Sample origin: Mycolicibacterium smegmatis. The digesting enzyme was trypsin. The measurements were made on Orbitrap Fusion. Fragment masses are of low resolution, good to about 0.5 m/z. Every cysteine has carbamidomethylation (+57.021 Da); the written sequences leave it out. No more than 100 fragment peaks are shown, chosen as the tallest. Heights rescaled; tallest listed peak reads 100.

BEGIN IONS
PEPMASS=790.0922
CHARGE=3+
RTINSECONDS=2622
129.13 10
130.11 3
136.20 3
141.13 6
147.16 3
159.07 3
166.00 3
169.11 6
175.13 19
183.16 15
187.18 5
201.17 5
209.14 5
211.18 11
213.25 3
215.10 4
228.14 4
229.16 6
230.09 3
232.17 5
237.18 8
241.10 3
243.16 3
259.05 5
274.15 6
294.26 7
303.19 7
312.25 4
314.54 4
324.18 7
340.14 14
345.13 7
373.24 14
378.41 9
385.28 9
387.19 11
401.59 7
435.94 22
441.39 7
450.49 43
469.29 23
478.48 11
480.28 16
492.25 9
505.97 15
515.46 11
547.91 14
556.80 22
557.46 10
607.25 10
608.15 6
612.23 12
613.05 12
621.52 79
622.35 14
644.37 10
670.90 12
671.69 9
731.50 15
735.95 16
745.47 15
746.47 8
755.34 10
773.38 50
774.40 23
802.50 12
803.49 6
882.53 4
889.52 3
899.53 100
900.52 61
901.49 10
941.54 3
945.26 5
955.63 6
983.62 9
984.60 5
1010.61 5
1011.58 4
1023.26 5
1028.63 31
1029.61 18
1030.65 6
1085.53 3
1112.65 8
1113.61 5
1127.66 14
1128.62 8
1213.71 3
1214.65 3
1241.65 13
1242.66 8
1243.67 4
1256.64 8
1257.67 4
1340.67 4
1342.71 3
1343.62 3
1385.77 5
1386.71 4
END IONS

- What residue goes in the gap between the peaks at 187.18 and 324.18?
  Subtraction gives 137.00, which matches the residue mass of histidine (H) (137.06).

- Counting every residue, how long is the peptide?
  Length: 21 residues.

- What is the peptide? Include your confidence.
  EGHRPPVPIEEVEPASEIVKR - very high

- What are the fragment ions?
  159.07 is a_2; 169.11 is b_2-H2O; 175.13 is y_1; 187.18 is b_2; 303.19 is y_2; 324.18 is b_3; 385.28 is y_3-NH3; 387.19 is b_7++; 435.94 is b_8++; 450.49 is y_8++; 480.28 is b_4; 492.25 is b_9++; 515.46 is y_4; 547.91 is b_10-H2O++; 556.80 is b_10++; 621.52 is b_11++; 644.37 is y_5; 670.90 is b_12++; 731.50 is y_6; 745.47 is a_7; 755.34 is b_7-H2O; 773.38 is b_7; 774.40 is b_7 iso1; 802.50 is y_7; 803.49 is y_7 iso1; 882.53 is y_8-NH3; 899.53 is y_8; 900.52 is y_8 iso1; 945.26 is y_17++; 983.62 is b_9; 984.60 is b_9 iso1; 1010.61 is y_9-H2O; 1023.26 is y_18++; 1028.63 is y_9; 1029.61 is y_9 iso1; 1112.65 is b_10; 1113.61 is b_10 iso1; 1127.66 is y_10; 1128.62 is y_10 iso1; 1241.65 is b_11; 1242.66 is b_11 iso1; 1256.64 is y_11; 1257.67 is y_11 iso1; 1340.67 is b_12; 1385.77 is y_12; 1386.71 is y_12 iso1

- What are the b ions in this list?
  b2, b3, b4, b7, b8, b9, b10, b11 and b12.